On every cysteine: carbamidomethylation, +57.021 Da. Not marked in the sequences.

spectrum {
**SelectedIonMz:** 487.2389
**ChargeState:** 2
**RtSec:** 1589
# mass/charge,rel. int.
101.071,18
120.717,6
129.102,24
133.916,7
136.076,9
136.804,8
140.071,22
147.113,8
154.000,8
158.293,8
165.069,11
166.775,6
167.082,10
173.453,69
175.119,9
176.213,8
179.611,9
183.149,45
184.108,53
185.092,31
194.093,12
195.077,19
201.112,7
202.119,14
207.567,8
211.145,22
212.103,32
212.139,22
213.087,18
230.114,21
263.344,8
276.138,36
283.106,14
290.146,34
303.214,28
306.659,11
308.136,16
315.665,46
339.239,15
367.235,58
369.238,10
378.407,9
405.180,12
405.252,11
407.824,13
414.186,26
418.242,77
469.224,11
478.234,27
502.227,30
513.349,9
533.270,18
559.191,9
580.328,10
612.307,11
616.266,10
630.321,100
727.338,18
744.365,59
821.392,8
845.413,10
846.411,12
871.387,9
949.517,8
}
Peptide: QTNPDDRK
Confidence: confident, 99%
Precursor error: +0.8 ppm
Bond coverage: 7 of 7
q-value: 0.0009
Taxon: Fusobacterium nucleatum
Peptide ends: one end was not made by the enzyme
Peaks accounted for:
101.071,a1+
129.102,y1-H2O+
147.113,y1+
202.119,a2+
212.103,b2-H2O+
213.087,b2-NH3+
230.114,b2+
303.214,y2+
306.659,y5-H2O++
315.665,y5++
405.180,b7-H2O++
414.186,b7++
418.242,y3+
478.234,precursor-H2O++
533.270,y4+
612.307,y5-H2O+
630.321,y5+
727.338,y6-NH3+
744.365,y6+
845.413,y7+

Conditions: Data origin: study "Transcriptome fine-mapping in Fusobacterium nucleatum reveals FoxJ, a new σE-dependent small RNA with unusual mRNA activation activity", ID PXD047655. Taxon: Fusobacterium nucleatum subsp. nucleatum ATCC 23726. Experimental condition: strain: ATCC 23726; material: cells; genome: NZ_CP028109.1. Protein cleavage by trypsin. The instrument in this experiment was Orbitrap Fusion; ions were fragmented by HCD.